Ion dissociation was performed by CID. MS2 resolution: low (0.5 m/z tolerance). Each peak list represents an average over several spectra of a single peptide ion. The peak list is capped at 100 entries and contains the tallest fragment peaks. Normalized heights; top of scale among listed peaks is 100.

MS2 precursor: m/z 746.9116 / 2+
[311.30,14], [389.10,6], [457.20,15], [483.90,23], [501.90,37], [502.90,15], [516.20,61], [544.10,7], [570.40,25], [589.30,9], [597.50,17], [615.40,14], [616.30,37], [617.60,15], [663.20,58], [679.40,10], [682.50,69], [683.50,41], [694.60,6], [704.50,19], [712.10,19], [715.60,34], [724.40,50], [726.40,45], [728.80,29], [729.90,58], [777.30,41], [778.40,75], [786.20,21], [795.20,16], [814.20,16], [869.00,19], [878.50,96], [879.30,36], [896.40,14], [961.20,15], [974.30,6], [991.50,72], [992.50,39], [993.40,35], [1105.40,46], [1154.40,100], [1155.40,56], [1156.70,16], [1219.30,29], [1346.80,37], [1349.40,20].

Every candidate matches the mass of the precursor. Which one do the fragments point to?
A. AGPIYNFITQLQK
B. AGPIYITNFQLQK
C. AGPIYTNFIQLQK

Candidate B, AGPIYITNFQLQK. The counts of b and y ions that match are 9 for A, 12 for B and 8 for C.

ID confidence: 0.99
Fragment assignments:
y6++: 389.10
y4+: 516.20
b6+: 615.40
y5+: 663.20
y6+: 777.30
y7+: 878.50
y8-NH3+: 974.30
y8+: 991.50
y8+ 13C: 992.50
b10+: 1105.40
y9+: 1154.40
y9+ 13C: 1155.40
b12+: 1346.80